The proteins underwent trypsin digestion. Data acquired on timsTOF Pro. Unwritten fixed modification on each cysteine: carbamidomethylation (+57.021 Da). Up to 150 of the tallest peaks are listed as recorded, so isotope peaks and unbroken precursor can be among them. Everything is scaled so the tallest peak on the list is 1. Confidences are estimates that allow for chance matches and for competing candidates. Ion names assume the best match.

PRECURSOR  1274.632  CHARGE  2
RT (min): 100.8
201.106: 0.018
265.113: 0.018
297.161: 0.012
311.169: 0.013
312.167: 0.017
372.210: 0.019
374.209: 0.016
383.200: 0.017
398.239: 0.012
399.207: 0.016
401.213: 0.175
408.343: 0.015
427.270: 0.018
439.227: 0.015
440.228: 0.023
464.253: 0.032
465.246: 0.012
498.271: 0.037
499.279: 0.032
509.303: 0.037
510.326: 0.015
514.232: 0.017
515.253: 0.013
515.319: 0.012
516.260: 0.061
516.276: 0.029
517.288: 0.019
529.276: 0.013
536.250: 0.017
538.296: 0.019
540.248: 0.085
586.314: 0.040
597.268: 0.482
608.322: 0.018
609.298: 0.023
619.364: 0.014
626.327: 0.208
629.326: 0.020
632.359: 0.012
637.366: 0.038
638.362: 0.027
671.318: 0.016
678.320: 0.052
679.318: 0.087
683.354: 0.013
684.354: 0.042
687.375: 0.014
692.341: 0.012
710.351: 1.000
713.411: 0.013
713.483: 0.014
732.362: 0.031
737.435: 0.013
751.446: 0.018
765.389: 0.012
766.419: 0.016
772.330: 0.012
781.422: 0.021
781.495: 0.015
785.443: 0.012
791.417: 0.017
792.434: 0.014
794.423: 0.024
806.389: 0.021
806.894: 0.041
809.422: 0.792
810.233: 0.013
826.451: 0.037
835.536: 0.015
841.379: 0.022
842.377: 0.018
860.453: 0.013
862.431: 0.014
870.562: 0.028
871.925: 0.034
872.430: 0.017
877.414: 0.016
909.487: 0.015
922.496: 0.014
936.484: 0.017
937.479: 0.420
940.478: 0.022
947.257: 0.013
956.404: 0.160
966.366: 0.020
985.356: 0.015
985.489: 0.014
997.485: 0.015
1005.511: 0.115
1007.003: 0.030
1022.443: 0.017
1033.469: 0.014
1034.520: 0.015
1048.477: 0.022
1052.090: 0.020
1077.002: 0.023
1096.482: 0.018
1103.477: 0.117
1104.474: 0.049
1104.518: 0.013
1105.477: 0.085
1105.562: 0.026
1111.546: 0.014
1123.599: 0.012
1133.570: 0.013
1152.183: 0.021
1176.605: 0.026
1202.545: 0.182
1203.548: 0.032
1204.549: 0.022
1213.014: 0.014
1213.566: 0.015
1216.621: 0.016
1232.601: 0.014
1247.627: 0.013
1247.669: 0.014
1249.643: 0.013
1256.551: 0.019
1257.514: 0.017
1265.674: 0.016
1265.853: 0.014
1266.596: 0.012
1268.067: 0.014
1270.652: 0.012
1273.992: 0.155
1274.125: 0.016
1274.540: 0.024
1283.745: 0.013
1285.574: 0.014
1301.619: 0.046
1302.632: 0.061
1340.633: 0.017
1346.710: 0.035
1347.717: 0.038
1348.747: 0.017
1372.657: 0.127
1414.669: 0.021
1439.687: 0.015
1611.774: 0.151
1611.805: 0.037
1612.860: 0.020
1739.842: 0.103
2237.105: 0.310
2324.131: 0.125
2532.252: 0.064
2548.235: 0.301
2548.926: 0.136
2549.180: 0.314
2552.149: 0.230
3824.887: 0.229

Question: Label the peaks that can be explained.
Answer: 401.213 y3; 515.253 y4; 678.320 y5; 841.379 y6; 956.404 y7; 1103.477 y8; 1202.545 y9; 1301.619 y10; 1372.657 y11; 1611.774 y14; 806.389 y14++; 1739.842 y15; 2237.105 y20; 2324.131 y21; 540.248 b5; 597.268 b6; 710.351 b7; 809.422 b8; 937.479 b9; 1105.562 b11; 1176.605 b12; 1346.710 b14; 383.200 y3-H2O; 692.341 b7-H2O; 791.417 b8-H2O; 781.422 a8; 909.487 a9; 2548.235 precursor; 311.169 int. PAAA; 398.239 int. GLVQ; 399.207 int. PMGL; 498.271 int. PMGLV; 806.894 y14++ isotope; 842.377 y6 isotope; 1104.474 y8 isotope; 1203.548 y9 isotope; 1204.549 y9 2nd isotope; 1302.632 y10 isotope; 1347.717 b14 isotope

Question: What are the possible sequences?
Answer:
  [Gln->pyro-Glu]-QISPMGLVQPAAAVVFDYYNPER (0.99)